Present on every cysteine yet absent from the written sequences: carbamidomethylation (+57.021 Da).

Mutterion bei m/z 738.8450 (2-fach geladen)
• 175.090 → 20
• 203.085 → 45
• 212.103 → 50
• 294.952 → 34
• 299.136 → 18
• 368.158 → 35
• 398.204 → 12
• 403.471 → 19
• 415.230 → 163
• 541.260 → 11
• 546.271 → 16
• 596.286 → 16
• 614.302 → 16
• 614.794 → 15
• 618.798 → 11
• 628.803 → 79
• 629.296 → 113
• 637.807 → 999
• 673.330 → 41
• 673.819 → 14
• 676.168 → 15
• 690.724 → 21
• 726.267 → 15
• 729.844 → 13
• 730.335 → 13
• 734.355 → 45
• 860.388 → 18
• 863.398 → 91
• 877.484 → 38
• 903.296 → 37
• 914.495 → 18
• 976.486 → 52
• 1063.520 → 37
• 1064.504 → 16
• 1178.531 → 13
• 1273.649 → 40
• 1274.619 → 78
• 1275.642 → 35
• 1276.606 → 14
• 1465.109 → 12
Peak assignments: 415.230: y4, 546.271: y5, 734.355: y7, 863.398: y8, 976.486: y9, 1063.520: y10, 1274.619: y12, 637.807: y12++, 673.330: y13++, 203.085: b2, 614.302: b6, 398.204: y4-NH3, 628.803: y12-H2O++, 629.296: y12-NH3++, 596.286: b6-H2O, 175.090: a2, 729.844: prec-H2O++, 730.335: prec-NH3++, 212.103: int. PN, 299.136: int. PNS
First choice: MAPNSLQ[Deamidated]TSMPGNK (high, 99%)
Molecular formula: C60H101N17O22S2 | Precursor mass error: +0.4 ppm | Share of listed intensity explained: 82% | Cleavages seen: 8 of 13 | Protein match: Ameloblastin (AMBN, Q9NP70) | Residues: 418-431 | Measured neutral mass: 1475.675 Da | Order not shown by the fragments: P3-N4, T8-S9, P11-K14

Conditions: The sample derives from Homo sapiens. Ions fragmented via HCD.